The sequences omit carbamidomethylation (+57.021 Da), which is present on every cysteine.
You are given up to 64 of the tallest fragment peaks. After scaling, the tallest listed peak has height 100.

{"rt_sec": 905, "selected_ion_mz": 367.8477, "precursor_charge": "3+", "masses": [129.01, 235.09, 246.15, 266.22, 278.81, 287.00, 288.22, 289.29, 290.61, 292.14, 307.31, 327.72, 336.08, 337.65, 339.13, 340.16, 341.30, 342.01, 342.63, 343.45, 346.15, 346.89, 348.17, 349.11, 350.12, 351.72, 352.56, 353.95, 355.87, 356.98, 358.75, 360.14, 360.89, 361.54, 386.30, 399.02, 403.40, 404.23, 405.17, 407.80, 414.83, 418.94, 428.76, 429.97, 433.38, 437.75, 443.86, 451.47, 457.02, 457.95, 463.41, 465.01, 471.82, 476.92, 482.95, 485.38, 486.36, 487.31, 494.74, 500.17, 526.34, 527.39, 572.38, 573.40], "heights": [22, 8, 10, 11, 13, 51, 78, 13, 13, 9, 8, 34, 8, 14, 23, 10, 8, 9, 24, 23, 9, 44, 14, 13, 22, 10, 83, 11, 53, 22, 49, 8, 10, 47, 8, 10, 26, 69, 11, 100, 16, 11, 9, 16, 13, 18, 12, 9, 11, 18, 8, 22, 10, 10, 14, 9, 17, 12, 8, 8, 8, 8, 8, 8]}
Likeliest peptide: ESAHSSNTLR - fairly high, 95%
PTMs: none; Chemical formula: C43H72N16O18; Explained intensity: 14%; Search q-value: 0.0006; Protein: Zinc finger protein 57 (Zfp57, Q8C6P8); Protein positions: 299-308
Ions assigned:
288.22 → y2
407.80 → y7++ or b8++

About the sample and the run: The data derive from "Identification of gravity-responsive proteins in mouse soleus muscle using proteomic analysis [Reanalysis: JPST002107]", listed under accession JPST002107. Material from Mus musculus was analysed. Experimental condition: strain: C57BL/6J; material: soleus muscle; treatment: hindlimb unloading. The enzyme used for digestion was trypsin. MS instrument: LTQ Orbitrap Elite. Fragments were measured at unit resolution, so match them within 0.5 m/z.